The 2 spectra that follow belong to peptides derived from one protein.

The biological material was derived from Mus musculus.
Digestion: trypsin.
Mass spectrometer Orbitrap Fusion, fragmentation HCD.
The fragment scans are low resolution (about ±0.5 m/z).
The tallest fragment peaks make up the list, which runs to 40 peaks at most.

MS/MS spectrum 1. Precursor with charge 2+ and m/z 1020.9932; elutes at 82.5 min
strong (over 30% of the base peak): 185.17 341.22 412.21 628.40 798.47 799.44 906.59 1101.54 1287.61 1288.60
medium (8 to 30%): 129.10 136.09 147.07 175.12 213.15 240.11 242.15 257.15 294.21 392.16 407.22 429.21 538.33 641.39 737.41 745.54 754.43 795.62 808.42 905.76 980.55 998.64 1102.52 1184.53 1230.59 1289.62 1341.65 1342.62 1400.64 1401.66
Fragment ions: y1 +K at 147.07; y2 +F at 294.21; y3 +I at 407.22; y4 +M at 538.33; y6 +PY at 798.47; y8 +AE at 998.64; y9 +C at 1101.54; y10 +E at 1230.59; y11 +G at 1287.61; y12 +I at 1400.64; b2 +VL at 213.15; b3 +Q at 341.22; b6 +QGD at 641.39; b7 +I at 754.43; y1-H2O at 129.10; y8-H2O at 980.55; b7-NH3 at 737.41; a2 at 185.17; immonium Y at 136.09; y6 isotope at 799.44; y9 isotope at 1102.52; y11 isotope at 1288.60; y12 isotope at 1401.66
Ranked matches:
1) VLQQGDIGECAEPYMIFK (0.99)

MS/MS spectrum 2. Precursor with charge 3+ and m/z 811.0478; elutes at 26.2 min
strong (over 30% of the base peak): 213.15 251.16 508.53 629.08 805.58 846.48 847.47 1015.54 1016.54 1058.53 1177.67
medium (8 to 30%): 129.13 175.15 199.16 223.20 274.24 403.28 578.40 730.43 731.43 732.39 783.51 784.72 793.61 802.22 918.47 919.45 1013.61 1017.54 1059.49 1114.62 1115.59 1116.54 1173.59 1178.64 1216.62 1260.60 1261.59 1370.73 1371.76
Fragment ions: y1 +R at 175.15; y2 +V at 274.24; y3 +E at 403.28; y6 +PDD at 730.43; y8 +TS at 918.47; y9 +P at 1015.54; y9++ at 508.53; y10 +T at 1116.54; y11 +G at 1173.59; y12 +S at 1260.60; y15++ +PDI at 793.61; b8 at 846.48; b10 +PD at 1058.53; y8 isotope at 919.45; b10 isotope at 1059.49; y12 isotope at 1261.59
Ranked matches:
1) SRSLSNSNPDISGTPTSPDDEVR (0.99)

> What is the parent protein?
Dedicator of cytokinesis protein 7 (Dock7, Q8R1A4).